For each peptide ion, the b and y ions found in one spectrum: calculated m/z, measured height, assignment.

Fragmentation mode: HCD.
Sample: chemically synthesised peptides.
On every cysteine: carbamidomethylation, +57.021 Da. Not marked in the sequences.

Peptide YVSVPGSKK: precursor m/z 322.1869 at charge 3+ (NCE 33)
```text
147.113; 104 y1,
258.661; 359 y5 2+,
263.139; 134 b2,
275.208; 134 y2,
308.195; 6 y6 2+,
350.171; 62 b3,
362.240; 121 y3,
401.245; 96 y8 2+,
419.261; 404 y4,
516.314; 999 y5,
615.382; 46 y6,
702.414; 67 y7
```

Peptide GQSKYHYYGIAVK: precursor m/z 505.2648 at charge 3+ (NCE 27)
```text
147.113; 262 y1,
186.087; 269 b2,
246.181; 61 y2,
273.119; 25 b3,
317.218; 57 y3,
325.697; 17 y6 2+,
351.172; 202 b6 2+,
407.229; 61 y7 2+,
432.704; 145 b7 2+,
475.758; 71 y8 2+,
487.324; 221 y5,
514.235; 46 b8 2+,
542.746; 62 b9 2+,
557.290; 135 y9 2+,
564.278; 23 b5,
599.288; 97 b10 2+,
621.338; 84 y10 2+,
634.807; 257 b11 2+,
650.387; 322 y6,
664.854; 999 y11 2+,
684.341; 80 b12 2+,
701.337; 212 b6,
813.451; 249 y7,
864.400; 39 b7,
950.509; 40 y8,
1113.573; 31 y9,
1268.606; 32 b11
```

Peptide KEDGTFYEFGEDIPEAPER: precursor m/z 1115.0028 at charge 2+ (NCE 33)
```text
175.119; 169 y1,
258.145; 28 b2,
373.172; 209 b3,
401.214; 293 y3,
472.251; 461 y4,
531.241; 36 b5,
601.294; 36 y5,
678.309; 124 b6,
698.347; 999 y6,
811.431; 786 y7,
841.373; 161 b7,
926.458; 196 y8,
970.415; 181 b8,
1055.500; 48 y9,
1112.522; 447 y10,
1117.484; 52 b9,
1259.590; 442 y11,
1388.633; 224 y12,
1418.575; 162 b12,
1531.659; 104 b13,
1551.696; 230 y13,
1698.765; 55 y14
```

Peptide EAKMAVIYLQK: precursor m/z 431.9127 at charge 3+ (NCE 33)
```text
147.113; 165 y1,
194.631; 9 y3 2+,
201.087; 6 b2,
275.171; 418 y2,
276.163; 72 y4 2+,
315.668; 4 b6 2+,
329.182; 50 b3,
332.705; 27 y5 2+,
388.255; 548 y3,
460.222; 68 b4,
510.283; 7 b9 2+,
531.260; 291 b5,
547.326; 4 y9 2+,
551.319; 999 y4,
582.844; 5 y10 2+,
630.328; 327 b6,
664.403; 322 y5,
743.412; 34 b7,
763.471; 19 y6,
834.508; 11 y7,
906.475; 14 b8,
965.549; 4 y8
```